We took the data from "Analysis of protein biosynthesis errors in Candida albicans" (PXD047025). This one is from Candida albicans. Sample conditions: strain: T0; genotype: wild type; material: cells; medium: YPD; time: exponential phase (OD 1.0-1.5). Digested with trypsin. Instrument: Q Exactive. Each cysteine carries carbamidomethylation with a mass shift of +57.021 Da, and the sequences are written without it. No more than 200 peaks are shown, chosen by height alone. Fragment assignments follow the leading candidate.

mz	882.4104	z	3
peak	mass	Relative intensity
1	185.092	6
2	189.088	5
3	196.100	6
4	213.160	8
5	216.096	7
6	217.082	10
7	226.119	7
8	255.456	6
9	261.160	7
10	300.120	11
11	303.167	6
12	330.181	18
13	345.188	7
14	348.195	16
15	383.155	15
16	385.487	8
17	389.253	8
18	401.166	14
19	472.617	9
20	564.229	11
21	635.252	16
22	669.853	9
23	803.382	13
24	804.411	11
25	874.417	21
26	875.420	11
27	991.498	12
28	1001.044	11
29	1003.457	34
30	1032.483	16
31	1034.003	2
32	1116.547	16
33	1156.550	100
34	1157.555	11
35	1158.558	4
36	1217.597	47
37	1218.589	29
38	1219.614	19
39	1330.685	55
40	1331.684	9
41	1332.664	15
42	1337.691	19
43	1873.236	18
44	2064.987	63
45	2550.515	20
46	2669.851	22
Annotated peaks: 803.382: y6, 874.417: y7 +A, 1003.457: y8 +E, 1116.547: y9 +L, 1217.597: y10 +T, 1330.685: y11 +I, 1032.483: y18^2, 217.082: b2 +TD, 300.120: b3-H2O, 401.166: b4-H2O, 564.229: b5-H2O, 189.088: a2, 226.119: internal PAG, 635.252: internal PAGFM[Oxidation]D, 875.420: y7 isotope, 1331.684: y11 isotope
Best candidate: TDTTYPAGFM[Oxidation]DVITLEATNEHFR
Certainty: good, 90%
Close rivals: none
PTMs: oxidation on M10
Molecular formula: C116H173N29O40S
Calculated monoisotopic mass: 2644.2115 Da
Mass error: -0.8 ppm
Intensity explained: 37%
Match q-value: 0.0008
Precursor neutral mass: 2644.209 Da